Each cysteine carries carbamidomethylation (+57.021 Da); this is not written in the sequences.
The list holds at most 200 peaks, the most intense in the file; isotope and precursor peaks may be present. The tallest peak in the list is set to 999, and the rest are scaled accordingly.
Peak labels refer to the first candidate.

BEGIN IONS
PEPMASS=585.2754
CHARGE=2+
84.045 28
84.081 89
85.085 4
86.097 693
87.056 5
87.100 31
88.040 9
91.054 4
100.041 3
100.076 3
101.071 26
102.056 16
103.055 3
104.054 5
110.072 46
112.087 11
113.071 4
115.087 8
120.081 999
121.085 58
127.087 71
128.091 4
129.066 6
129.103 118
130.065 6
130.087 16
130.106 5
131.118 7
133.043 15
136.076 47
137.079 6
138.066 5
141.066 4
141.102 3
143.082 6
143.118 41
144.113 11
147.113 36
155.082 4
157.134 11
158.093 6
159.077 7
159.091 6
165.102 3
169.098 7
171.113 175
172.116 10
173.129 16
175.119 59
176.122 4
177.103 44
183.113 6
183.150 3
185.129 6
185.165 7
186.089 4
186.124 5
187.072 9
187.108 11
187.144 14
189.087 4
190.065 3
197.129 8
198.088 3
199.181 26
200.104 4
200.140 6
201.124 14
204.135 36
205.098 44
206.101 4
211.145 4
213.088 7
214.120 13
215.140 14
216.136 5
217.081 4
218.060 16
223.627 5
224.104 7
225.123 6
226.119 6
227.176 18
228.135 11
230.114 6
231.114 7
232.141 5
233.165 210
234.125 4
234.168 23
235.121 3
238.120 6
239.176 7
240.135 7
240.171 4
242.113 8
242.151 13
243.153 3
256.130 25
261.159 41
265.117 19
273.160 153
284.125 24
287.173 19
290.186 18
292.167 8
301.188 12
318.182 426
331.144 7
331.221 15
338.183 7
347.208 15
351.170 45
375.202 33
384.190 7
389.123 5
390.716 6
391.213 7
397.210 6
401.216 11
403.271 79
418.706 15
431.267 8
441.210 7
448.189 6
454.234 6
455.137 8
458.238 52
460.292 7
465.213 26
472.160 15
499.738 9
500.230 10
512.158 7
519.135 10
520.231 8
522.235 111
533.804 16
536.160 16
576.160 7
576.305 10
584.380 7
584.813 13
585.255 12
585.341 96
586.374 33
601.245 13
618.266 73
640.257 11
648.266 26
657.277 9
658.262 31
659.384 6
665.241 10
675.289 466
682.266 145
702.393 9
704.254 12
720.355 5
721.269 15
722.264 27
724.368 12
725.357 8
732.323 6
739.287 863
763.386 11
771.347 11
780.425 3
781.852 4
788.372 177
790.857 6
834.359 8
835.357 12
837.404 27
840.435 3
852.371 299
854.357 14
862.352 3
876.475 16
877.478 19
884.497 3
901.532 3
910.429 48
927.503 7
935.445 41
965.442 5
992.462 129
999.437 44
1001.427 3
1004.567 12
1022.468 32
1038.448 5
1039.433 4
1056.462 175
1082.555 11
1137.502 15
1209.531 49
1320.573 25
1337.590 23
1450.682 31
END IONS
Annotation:
y1 +K 147.11
y2 +G 204.14
y3 +M(+15.99) 351.17
y4 +N 465.21
y5 +G 522.24
y6 +C 682.27
y7 +G 739.29
y8 +I 852.37
y9 +F 999.44
y10 +G 1056.46
b2 +IG 171.11
b3 +F 318.18
b4 +I 431.27
y1-H2O 129.10
y1-NH3 130.09
y2-H2O 186.12
y2-NH3 187.11
y3-CH4SO 287.17
y4-CH4SO 401.22
y4-NH3 448.19
y5-CH4SO 458.24
y6-CH4SO 618.27
y6-NH3 665.24
y7-CH4SO 675.29
y7-NH3 722.26
y8-CH4SO 788.37
y9-CH4SO 935.45
y10-CH4SO 992.46
y10-NH3 1039.43
a2 143.12
a3 290.19
a4 403.27
internal-GF-CO 177.10
internal-GC-CO 190.07
internal-GF 205.10
internal-GC 218.06
internal-FI-CO 233.17
internal-FI 261.16
internal-IGC 331.14
internal-GFIG 375.20
internal-GCGN 389.12
Imm-K-NH3 84.08
Imm-L/I 86.10
Imm-N 87.06
Imm-M 104.05
Imm-F 120.08
Imm-C(cam) 133.04
Imm-K-NH3 13C 85.09
Imm-L/I 13C 87.10
Imm-F 13C 121.09
y1-H2O 13C 130.11
b2 13C 172.12
internal-GF 13C 206.10
internal-FI-CO 13C 234.17
Best candidate: IGFIGCGNM(+15.99)GK
Match probability: 0.99
PTMs: oxidation on M9; Theoretical neutral mass: 1168.5369 Da; Intensity explained: 76%; Bond coverage: 10 of 10; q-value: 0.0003; Residues whose order the peaks leave open: none

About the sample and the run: The sample is from Enterobacter cloacae. The sample: strain: ATCC 23355; material: cell lysate; extract: streptavidin enrichment of click-labelled proteins. Proteolysis was carried out with trypsin. Instrument for these spectra: Q Exactive Plus. Note that fragments of known charge are reported as if singly charged.